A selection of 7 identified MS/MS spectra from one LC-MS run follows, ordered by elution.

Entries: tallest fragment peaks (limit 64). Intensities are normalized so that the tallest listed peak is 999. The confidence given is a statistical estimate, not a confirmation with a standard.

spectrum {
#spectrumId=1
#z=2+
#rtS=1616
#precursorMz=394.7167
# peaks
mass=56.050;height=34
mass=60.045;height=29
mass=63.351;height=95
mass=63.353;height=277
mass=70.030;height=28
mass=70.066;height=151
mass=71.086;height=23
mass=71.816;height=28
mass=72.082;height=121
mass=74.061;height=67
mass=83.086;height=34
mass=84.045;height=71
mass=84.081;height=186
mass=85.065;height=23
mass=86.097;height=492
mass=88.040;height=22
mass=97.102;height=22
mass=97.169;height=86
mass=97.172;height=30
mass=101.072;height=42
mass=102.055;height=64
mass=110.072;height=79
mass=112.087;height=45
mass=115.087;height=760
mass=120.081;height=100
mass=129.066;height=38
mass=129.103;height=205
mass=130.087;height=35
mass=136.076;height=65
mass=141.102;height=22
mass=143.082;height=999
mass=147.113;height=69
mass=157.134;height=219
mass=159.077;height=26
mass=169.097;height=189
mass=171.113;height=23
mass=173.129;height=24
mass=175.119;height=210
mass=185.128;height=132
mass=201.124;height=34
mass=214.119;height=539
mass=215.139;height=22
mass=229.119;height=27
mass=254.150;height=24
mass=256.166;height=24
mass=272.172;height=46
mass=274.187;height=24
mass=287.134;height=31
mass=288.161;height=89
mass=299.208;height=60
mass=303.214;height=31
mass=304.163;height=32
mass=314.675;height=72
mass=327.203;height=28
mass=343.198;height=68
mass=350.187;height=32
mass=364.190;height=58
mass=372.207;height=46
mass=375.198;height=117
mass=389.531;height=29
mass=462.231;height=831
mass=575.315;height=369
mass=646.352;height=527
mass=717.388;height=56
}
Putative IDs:
1. AAALSAER, probability 99%
Matched peaks:
imm. S	60.045
imm. E-H2O	84.045
imm. L/I	86.097
imm. E	102.055
imm. R-NH3	112.087
a2+	115.087
b2+	143.082
internal AL-CO	157.134
internal SA	159.077
internal LS-CO	173.129
y1+	175.119
internal AL	185.128
internal LS	201.124
b3+	214.119
internal AAL	256.166
y2-NH3+	287.134
y5++	288.161
a4+	299.208
y2+	304.163
y6-H2O++	314.675
b4+	327.203
internal AALS	343.198
y3+	375.198
y4+	462.231
y5+	575.315
y6+	646.352
y7+	717.388

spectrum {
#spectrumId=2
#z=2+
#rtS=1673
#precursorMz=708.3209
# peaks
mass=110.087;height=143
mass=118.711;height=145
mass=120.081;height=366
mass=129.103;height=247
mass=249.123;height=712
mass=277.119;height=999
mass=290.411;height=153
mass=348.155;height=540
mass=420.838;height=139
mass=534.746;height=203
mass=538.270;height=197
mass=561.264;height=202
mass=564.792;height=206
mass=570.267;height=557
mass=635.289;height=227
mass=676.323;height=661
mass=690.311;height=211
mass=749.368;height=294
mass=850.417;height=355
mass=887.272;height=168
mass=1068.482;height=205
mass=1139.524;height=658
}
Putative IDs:
1. FEAAM(+15.99)TSEEKEK, probability 90%
Matched peaks:
imm. F	120.081
y1-H2O+	129.103
a2+	249.123
b2+	277.119
b3+	348.155
y9++	534.746
y10-CH4SO++	538.270
y10-H2O++	561.264
y10++	570.267
precursor-CH4SO++	676.323
b7-CH4SO+	690.311
y6+	749.368
y7+	850.417
y9+	1068.482
y10+	1139.524

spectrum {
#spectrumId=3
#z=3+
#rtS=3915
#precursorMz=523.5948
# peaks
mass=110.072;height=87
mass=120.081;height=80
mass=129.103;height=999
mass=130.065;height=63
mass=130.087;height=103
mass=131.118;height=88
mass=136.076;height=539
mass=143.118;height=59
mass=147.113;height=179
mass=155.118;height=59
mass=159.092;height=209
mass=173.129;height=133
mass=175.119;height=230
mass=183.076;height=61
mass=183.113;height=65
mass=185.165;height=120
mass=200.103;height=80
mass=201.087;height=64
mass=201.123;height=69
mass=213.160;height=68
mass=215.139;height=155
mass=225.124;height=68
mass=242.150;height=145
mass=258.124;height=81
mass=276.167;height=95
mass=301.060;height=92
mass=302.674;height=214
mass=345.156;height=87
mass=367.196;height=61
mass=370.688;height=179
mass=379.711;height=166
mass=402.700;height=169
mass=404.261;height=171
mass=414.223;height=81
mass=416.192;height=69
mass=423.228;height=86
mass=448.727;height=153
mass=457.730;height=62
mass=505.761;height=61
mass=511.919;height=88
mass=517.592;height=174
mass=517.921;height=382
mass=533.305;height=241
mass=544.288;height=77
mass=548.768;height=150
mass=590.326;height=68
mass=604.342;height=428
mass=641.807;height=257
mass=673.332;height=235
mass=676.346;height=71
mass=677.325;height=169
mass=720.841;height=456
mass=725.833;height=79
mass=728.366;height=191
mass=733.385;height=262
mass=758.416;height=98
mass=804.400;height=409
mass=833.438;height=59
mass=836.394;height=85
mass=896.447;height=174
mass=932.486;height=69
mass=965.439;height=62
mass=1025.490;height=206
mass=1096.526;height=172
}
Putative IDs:
1. KSAWAEYEAEKTR, probability 99%
Matched peaks:
imm. Y	136.076
imm. W	159.092
y1+	175.119
internal AE-H2O	183.076
internal AE	201.087
internal AW	258.124
y2+	276.167
y5++	302.674
internal SAW	345.156
y6++	367.196
y3+	404.261
internal SAWA	416.192
y7++	448.727
precursor-H2O+++	517.592
precursor-NH3+++	517.921
y4+	533.305
b5+	544.288
y9++	548.768
y5+	604.342
y10++	641.807
b6+	673.332
y11++	677.325
y12++	720.841
y6+	733.385
b7+	836.394
y7+	896.447
b8+	965.439
y8+	1025.490
y9+	1096.526

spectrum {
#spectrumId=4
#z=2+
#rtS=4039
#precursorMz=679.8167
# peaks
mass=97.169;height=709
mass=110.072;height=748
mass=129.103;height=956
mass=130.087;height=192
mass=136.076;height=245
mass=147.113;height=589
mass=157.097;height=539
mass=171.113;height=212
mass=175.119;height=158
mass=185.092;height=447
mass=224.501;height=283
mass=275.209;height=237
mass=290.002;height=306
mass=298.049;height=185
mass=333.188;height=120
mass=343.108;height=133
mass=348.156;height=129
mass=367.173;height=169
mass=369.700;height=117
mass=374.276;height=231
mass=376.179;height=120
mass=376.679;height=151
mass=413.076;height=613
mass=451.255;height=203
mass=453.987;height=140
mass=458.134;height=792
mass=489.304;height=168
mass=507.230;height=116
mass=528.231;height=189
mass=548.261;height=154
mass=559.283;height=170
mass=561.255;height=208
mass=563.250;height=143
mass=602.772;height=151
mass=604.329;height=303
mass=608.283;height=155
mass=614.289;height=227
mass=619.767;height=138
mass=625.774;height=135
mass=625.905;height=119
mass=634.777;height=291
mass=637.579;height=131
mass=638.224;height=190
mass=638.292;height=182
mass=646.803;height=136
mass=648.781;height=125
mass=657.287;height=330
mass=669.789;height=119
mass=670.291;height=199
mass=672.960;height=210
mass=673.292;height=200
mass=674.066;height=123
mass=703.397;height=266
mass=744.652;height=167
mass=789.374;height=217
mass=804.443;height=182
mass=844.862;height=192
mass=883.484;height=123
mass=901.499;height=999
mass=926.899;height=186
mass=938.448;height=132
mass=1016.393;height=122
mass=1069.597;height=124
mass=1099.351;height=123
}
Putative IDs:
1. C(+125.05)NDPTVDDVKK, probability 99%
Matched peaks:
y1-H2O+	129.103
y1-NH3+	130.087
y1+	147.113
y2+	275.209
b2+	343.108
y3+	374.276
y8++	451.255
b3+	458.134
y4+	489.304
internal PTVDD	528.231
y5+	604.329
b5-H2O+	638.224
y6+	703.397
y7+	804.443
y8-H2O+	883.484
y8+	901.499

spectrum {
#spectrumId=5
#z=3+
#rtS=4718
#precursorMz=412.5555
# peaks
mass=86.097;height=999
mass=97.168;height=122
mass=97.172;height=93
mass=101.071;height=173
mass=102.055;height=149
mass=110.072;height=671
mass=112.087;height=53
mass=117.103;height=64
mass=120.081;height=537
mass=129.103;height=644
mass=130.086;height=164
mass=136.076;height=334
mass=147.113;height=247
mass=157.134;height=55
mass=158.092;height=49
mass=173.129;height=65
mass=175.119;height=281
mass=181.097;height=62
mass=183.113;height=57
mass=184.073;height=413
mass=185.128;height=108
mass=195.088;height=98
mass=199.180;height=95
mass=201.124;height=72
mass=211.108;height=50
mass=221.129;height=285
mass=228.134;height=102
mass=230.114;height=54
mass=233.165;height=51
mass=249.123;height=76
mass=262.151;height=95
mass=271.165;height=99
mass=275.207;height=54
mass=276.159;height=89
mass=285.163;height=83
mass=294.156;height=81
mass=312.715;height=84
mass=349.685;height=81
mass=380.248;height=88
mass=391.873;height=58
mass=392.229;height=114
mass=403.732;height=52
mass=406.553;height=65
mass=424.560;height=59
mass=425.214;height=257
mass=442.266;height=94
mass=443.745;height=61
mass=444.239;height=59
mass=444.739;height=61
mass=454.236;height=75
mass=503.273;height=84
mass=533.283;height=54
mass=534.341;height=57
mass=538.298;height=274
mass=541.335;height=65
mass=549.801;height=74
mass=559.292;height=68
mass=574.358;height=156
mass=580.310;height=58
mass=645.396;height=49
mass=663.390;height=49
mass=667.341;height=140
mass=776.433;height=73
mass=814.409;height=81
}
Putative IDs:
1. HGVKFEIYSR, probability 99%
Matched peaks:
imm. L/I	86.097
imm. E	102.055
imm. H	110.072
imm. R-NH3	112.087
imm. F	120.081
imm. Y	136.076
y1-NH3+	158.092
y1+	175.119
b2+	195.088
y2+	262.151
b5-H2O++	276.159
b5++	285.163
b3+	294.156
b6++	349.685
precursor-H2O+++	406.553
y3+	425.214
y4+	538.298
y9++	549.801
y5+	667.341
y6+	814.409

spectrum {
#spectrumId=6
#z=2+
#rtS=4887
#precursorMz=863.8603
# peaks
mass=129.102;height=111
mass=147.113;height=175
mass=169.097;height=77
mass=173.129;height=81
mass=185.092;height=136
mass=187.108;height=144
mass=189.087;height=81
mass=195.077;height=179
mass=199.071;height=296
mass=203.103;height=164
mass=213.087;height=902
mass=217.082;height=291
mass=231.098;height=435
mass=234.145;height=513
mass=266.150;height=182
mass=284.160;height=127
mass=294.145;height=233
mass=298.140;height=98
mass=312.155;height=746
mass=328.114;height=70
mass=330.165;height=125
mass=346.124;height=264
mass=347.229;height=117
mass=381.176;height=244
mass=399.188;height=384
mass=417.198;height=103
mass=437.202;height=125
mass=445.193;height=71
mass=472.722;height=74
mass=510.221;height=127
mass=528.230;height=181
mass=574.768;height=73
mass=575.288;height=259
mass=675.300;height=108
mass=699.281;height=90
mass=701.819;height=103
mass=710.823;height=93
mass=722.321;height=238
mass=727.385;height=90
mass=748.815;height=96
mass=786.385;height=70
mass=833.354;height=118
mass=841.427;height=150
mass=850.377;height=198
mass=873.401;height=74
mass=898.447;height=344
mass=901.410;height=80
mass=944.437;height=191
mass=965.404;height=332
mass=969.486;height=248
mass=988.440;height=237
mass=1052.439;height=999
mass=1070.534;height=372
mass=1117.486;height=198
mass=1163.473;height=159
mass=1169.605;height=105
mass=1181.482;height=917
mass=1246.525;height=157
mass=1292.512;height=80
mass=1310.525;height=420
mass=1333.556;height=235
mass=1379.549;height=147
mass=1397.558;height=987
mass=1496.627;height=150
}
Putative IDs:
1. ETVSEESDQM(+15.99)C(+125.05)LSK, probability 99%
Matched peaks:
y1-H2O+	129.102
y1+	147.113
internal VS-H2O	169.097
internal VS	187.108
internal SE-CO	189.087
internal SE-H2O	199.071
a2+	203.103
b2-H2O+	213.087
internal SE	217.082
b2+	231.098
y2+	234.145
b3-H2O+	312.155
internal SEE-H2O	328.114
b3+	330.165
internal SEE	346.124
y3+	347.229
b4-H2O+	399.188
b4+	417.198
internal VSEE	445.193
b5-H2O+	528.230
y4+	575.288
y11++	699.281
y5+	722.321
y12++	748.815
y6-CH4SO+	786.385
y6-NH3+	833.354
y6+	850.377
y7-CH4SO+	901.410
y7+	965.404
y8-CH4SO+	988.440
y8+	1052.439
y9-CH4SO+	1117.486
y9-H2O+	1163.473
y9+	1181.482
y10-CH4SO+	1246.525
y10-H2O+	1292.512
y10+	1310.525
y11-CH4SO+	1333.556
y11-H2O+	1379.549
y11+	1397.558
y12+	1496.627

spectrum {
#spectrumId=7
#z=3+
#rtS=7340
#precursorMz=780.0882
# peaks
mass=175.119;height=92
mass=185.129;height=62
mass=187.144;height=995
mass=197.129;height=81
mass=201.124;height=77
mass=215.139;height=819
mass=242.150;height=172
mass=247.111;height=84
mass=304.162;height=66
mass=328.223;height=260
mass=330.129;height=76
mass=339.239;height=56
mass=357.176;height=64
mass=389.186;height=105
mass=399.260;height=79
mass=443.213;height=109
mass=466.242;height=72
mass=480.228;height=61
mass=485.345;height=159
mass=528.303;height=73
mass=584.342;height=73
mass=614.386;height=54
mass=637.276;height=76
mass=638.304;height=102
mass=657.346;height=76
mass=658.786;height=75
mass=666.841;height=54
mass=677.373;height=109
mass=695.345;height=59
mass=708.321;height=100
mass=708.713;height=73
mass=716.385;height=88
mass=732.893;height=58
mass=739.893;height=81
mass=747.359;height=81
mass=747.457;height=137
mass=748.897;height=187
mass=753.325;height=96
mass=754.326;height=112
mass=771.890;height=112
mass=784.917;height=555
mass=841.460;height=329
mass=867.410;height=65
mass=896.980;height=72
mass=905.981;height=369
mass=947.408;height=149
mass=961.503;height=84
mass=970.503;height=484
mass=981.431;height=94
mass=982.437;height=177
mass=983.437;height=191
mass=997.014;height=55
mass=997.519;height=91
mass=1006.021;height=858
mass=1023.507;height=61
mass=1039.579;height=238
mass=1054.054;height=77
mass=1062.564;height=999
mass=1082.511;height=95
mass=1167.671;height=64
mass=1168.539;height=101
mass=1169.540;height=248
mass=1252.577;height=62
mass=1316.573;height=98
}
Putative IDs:
1. TLLAEEISQADKPQAEEPLKK, probability 99%
Matched peaks:
internal LA	185.129
a2+	187.144
b2-H2O+	197.129
internal IS	201.124
b2+	215.139
b3+	328.223
internal AEE	330.129
internal PLK	339.239
b4+	399.260
internal LAEE	443.213
y4+	485.345
b5+	528.303
y10++	584.342
y5+	614.386
b6+	657.346
y12++	677.373
y19+++	708.713
y13-NH3++	732.893
y14++	784.917
y15++	841.460
y16-H2O++	896.980
y16++	905.981
y17-H2O++	961.503
y17++	970.503
y18-H2O++	997.014
y18-H2O++ isotope	997.519
y18++	1006.021
y9+	1039.579
y19-NH3++	1054.054
y19++	1062.564
y10+	1167.671

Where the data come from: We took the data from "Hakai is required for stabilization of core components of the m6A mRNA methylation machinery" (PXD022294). Taxon: Drosophila melanogaster. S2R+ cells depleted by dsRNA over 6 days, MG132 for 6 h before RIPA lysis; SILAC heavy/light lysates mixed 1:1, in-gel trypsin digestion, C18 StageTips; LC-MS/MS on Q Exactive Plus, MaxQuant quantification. Conditions of this sample: strain: S2R+; material: cells; genotype: control knockdown (lacZ dsRNA). The proteins had been digested by trypsin. Instrument: Q Exactive Plus (fragmentation by HCD).